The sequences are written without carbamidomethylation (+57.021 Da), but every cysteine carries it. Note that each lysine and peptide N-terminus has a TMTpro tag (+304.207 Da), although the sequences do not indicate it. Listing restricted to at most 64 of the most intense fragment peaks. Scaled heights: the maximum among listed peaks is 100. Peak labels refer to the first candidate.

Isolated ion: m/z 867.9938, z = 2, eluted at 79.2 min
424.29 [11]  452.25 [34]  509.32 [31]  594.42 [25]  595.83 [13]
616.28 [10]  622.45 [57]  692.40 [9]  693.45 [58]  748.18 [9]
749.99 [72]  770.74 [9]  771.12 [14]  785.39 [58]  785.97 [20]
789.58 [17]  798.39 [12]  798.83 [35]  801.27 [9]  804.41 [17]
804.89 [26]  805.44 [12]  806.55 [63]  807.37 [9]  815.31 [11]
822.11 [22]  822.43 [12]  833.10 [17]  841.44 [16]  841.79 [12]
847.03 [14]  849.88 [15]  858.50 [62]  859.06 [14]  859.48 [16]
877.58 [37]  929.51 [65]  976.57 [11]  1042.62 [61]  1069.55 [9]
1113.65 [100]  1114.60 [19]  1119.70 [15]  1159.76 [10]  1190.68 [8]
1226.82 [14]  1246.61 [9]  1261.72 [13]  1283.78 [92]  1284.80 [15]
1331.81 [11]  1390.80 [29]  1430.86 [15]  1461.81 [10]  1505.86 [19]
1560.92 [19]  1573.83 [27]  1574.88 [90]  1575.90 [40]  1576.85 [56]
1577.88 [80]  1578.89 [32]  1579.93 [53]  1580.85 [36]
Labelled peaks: 424.29 [a1+]; 452.25 [b1+]; 509.32 [b2+]; 594.42 [a3+]; 616.28 [y6+]; 622.45 [b3+]; 693.45 [b4+]; 806.55 [b5+]; 807.37 [b5+ 13C]; 841.44 [y9-NH3+]; 858.50 [y9+]; 859.06 [precursor-H2O++]; 877.58 [b6+]; 929.51 [y10+]; 1042.62 [y11+]; 1113.65 [y12+]; 1114.60 [y12+ 13C]; 1119.70 [b9+]; 1190.68 [b10+]; 1226.82 [y13+]; 1261.72 [b11+]; 1283.78 [y14+]; 1284.80 [y14+ 13C]; 1390.80 [b12+]; 1461.81 [b13+]; 1560.92 [b14+]
Rank 1: FGIALAGGQAAEAVR (weak); alternatively FGLALAGGQAAEAVR (very weak)

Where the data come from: The specimen is from Streptomyces formicae. Digestion was done with trypsin. Fragmentation by CID; spectra measured on Orbitrap Eclipse. Fragment m/z values are accurate only to about 0.5.